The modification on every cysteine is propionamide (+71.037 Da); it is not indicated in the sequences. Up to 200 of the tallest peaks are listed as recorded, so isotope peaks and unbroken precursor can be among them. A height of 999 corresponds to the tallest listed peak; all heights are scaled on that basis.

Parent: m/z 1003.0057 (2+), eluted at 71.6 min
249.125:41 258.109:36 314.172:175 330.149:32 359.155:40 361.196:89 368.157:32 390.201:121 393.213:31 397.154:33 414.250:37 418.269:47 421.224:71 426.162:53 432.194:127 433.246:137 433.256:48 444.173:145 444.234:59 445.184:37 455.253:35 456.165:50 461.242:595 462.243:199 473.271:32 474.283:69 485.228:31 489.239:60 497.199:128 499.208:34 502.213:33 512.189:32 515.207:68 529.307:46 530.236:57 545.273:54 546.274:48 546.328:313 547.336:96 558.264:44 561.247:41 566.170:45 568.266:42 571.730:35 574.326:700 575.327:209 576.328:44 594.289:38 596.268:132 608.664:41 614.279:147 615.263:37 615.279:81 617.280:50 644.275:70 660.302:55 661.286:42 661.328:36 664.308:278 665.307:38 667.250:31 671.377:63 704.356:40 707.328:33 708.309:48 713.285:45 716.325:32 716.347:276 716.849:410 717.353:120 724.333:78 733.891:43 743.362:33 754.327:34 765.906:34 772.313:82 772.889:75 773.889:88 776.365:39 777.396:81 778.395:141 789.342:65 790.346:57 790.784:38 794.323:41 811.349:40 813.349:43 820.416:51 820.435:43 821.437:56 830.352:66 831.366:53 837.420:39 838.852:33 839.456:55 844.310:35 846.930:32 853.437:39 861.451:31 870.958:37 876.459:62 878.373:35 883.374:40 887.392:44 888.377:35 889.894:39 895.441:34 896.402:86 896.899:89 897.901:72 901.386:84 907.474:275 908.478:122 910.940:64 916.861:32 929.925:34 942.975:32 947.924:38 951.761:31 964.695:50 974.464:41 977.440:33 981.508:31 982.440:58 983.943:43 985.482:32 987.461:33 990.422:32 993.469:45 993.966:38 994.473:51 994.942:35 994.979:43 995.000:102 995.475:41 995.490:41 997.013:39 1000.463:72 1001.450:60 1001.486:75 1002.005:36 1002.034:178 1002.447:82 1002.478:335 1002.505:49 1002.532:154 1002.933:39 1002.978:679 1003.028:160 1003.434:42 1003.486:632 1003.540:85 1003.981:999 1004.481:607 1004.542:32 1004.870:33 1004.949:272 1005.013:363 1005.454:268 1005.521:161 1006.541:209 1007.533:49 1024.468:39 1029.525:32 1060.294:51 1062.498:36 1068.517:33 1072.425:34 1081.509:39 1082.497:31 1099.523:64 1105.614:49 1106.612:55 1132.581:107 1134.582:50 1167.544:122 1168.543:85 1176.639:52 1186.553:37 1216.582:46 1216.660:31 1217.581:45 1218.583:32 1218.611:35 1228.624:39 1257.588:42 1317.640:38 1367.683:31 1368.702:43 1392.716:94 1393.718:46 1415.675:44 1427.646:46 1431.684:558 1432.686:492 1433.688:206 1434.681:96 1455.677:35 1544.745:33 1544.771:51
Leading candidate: ALEFIPSDQQVINEM(ox)VR
Estimated probability: 0.99
Mods: oxidation on M15; Calculated monoisotopic mass: 2003.9986 Da; Precursor error: -0.9 ppm; Cleavages seen: 10 of 16; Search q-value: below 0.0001; From protein: Isoform 2 of Pumilio homolog 1 (PUM1, Q14671-2); Taxon: Homo sapiens; Neutral mass: 2003.997 Da
Peaks accounted for:
ion	m/z
b5	574.326
b4	461.242
y12	1431.684
y12 isotope	1432.686
y12++ isotope	716.849
a5	546.328
y5	664.308
y12++	716.347
b5 isotope	575.327
y12 2nd isotope	1433.688
b4 isotope	462.243
b3	314.172
a4	433.246
internal-LEF	390.201
y12++ 2nd isotope	717.353
y9	1132.581
y12 3rd isotope	1434.681
a5 isotope	547.336
y6	777.396
y13++	772.889
y3	421.224
y15++	910.940
b6	671.377
y7	876.459
y13	1544.771
b5 2nd isotope	576.328
y14-H2O++	837.420
b11	1228.624
y5 isotope	665.307
y12-CH4SO	1367.683

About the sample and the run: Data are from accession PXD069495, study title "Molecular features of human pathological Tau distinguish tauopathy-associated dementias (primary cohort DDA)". Sampled organism(s): Homo sapiens. Sample details: material: cerebral cortex; clinical group: chronic traumatic encephalopathy; extract: sarkosyl-insoluble fraction. The enzyme used for digestion was trypsin. The instrument used was timsTOF Pro.